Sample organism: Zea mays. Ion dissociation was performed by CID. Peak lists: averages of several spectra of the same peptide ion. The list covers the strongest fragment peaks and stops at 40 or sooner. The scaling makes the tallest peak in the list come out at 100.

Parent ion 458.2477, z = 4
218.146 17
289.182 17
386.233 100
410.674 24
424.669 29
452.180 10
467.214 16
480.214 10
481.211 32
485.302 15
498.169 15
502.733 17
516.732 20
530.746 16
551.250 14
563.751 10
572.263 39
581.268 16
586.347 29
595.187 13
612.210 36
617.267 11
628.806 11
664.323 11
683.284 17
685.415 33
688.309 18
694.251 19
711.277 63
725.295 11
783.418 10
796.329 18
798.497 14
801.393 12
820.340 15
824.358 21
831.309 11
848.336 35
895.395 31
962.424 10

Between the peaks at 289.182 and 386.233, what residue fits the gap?
Difference 97.051, in line with proline (P) (residue mass 97.053).

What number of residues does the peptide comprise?
Number of residues: 17.

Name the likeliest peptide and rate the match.
ALC(cam)AEHNVHLVTVPAAK
Posterior probability: 99%
Competing matches: none in contention

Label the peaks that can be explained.
mz,ion
218.146,y2+
289.182,y3+
386.233,y4+
452.180,int AEHN
480.214,int EHNV
485.302,y5+
498.169,int C(cam)AEH
516.732,b9++
586.347,y6+
664.323,b12-H2O++
685.415,y7+
796.329,b7+
798.497,y8+
895.395,b8+

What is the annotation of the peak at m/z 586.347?
What appears at m/z 586.347 is y6+, namely the last 6 residues (TVPAAK), charge 1+.